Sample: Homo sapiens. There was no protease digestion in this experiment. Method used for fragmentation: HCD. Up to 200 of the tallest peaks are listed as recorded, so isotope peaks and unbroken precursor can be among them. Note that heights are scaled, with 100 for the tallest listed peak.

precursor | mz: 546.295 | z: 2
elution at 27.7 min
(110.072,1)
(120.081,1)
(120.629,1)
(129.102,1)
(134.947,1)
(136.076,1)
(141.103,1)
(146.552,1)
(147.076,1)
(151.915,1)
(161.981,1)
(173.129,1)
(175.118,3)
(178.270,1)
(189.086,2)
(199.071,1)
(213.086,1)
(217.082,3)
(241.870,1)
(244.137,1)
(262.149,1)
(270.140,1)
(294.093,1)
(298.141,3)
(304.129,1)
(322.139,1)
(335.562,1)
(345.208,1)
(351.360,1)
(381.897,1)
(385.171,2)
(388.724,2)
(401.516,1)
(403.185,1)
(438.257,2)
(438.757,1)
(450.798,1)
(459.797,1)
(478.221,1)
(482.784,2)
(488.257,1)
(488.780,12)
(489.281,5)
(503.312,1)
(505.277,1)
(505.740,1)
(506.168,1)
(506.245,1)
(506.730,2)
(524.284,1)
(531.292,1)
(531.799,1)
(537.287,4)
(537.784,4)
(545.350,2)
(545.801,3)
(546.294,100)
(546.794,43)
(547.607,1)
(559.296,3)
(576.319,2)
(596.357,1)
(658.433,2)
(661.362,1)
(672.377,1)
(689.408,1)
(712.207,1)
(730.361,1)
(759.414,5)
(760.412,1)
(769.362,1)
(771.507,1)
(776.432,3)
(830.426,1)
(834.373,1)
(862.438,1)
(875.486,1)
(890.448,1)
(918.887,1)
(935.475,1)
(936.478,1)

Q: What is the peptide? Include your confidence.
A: {"DTVSIASRSR": "99%"}

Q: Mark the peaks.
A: 175.118 y1, 189.086 a2, 199.071 b2-H2O, 217.082 b2, 244.137 y2-H2O, 262.149 y2, 298.141 b3-H2O, 345.208 y6 2+, 385.171 b4-H2O, 388.724 y7 2+, 403.185 b4, 438.257 y8 2+, 438.757 y8 2+ 13C, 488.257 y4-NH3, 488.780 y9 2+, 489.281 y9 2+ 13C, 505.277 y4, 537.287 p-H2O 2+, 537.784 p-NH3 2+, 546.294 p 2+, 546.794 p 2+ 13C, 559.296 y5-NH3, 576.319 y5, 672.377 y6-NH3, 689.408 y6, 759.414 y7-NH3, 760.412 y7-NH3 13C, 776.432 y7, 830.426 b8

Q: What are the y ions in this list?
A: y1, y2, y4, y5, y6, y7, y8 and y9.

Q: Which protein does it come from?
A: Msx2-interacting protein (SPEN, Q96T58), residues 93 to 102.

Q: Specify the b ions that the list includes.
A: b2, b4 and b8.

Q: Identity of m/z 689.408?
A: That peak, m/z 689.408, is y6: the last 6 residues (IASRSR), charge 1+.